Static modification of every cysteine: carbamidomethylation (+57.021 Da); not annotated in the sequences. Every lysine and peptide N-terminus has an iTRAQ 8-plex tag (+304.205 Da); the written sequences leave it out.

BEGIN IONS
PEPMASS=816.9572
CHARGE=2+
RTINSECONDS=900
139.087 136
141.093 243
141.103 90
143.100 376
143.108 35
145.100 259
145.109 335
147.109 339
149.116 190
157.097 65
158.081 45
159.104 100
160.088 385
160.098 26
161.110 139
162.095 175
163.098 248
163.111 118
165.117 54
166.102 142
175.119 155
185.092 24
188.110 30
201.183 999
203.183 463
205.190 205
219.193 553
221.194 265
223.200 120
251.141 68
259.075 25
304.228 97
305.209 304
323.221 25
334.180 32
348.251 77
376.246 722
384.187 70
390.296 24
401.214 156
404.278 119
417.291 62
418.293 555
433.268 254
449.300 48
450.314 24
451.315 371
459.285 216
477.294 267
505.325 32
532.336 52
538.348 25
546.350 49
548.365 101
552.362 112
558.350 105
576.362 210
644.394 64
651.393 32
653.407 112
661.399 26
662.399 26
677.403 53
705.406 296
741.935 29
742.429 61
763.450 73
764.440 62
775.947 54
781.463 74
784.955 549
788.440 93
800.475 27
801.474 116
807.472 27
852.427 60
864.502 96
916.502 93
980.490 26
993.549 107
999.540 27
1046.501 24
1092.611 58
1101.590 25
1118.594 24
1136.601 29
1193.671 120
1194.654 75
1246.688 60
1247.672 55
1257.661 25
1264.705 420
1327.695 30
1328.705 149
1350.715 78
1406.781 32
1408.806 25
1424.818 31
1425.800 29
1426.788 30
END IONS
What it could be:
#1 ATVEM[Oxidation]QTTK, probability 99%
Modified residues: oxidation on M5; Formula: C55[13C]14H121N17[15N]2O23S; Share of listed intensity explained: 31%; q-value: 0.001; From protein: peptidylprolyl isomerase (MAE_13090, B0JTU3); Residues: 186-194; Species: Microcystis aeruginosa; Measured neutral mass: 1631.900 Da; Residues the ladder does not order: none
Peak labels: whole tag (305.209), a1 (348.251), b1 (376.246), a2 (449.300), y1 (451.315), b2-H2O (459.285), b2 (477.294), a3 (548.365), y2 (552.362), b3-H2O (558.350), b3 (576.362), y3 (653.407), b4 (705.406), y4-H2O (763.450), y4-NH3 (764.440), y4 (781.463), prec-CH4SO^2+ (784.955), b5-CH4SO (788.440), b5 (852.427), y5-CH4SO (864.502), b6-CH4SO (916.502), b6 (980.490), y6-CH4SO (993.549), y7-CH4SO (1092.611), b8-CH4SO (1118.594), y8 (1257.661)

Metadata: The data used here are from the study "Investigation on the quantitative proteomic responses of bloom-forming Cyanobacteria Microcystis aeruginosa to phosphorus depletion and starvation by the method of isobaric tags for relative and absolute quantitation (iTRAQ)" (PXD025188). Sample species: Microcystis aeruginosa. Sample details: strain: FACHB-905; material: cells; medium: BG-11 with varied phosphorus; time: 7 days; mixed conditions: phosphorus 5.4 mg/L (2 replicates), 0.054 mg/L (3 replicates), 0 mg/L (3 replicates); fraction: SCX fraction 7. Enzyme used for proteolysis: trypsin. Setup: Q Exactive HF, HCD.